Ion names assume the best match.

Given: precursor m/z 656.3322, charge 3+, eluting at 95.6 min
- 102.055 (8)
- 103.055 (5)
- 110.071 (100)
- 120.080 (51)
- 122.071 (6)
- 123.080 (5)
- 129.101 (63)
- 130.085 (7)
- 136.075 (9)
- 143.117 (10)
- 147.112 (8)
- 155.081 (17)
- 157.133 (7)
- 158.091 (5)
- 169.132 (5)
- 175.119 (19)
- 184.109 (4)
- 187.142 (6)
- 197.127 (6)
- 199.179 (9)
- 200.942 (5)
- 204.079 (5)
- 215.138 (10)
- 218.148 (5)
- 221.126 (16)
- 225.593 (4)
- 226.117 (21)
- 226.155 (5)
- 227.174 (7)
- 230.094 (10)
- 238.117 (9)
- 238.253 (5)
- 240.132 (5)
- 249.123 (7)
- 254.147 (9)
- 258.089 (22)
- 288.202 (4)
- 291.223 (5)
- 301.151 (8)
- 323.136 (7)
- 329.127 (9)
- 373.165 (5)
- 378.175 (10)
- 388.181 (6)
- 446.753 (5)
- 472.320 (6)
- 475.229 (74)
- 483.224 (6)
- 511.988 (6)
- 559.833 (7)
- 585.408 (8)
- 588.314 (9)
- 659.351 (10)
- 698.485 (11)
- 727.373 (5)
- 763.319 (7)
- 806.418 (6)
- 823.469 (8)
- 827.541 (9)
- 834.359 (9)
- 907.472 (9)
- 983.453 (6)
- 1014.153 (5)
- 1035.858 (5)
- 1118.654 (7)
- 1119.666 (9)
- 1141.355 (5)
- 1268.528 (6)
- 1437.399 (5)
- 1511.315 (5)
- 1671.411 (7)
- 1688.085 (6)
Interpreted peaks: y1 (147.11), y2 (218.15), y3 (378.18), y4 (475.23), y4++ (238.12), y5 (588.31), y6 (659.35), y7 (806.42), y8 (907.47), b3 (301.15), b4 (388.18), b7 (763.32), b8 (834.36), y1-H2O (129.10), y1-NH3 (130.09), b7-H2O++ (373.17), int(PC(+57.02)A) (329.13), F immonium (120.08), Y immonium (136.08)
Proposed sequence: DGKSPYDALLTFALPC(+57.02)AK
ID confidence: 99%
Mods: carbamidomethylation on C16; Calculated monoisotopic mass: 1965.9870 Da; Precursor error: -6.2 ppm; Matched intensity: 39%; Bond coverage: 12 of 17; Protein: Secreted protein (SCO2321, Q9KXJ9); Protein positions: 179-196; Organism: Streptomyces coelicolor

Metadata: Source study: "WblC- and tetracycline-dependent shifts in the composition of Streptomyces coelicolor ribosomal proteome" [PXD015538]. The sample was obtained from Streptomyces coelicolor A3(2). Enzyme: trypsin. The instrument in this experiment was Q Exactive; ions were fragmented by HCD.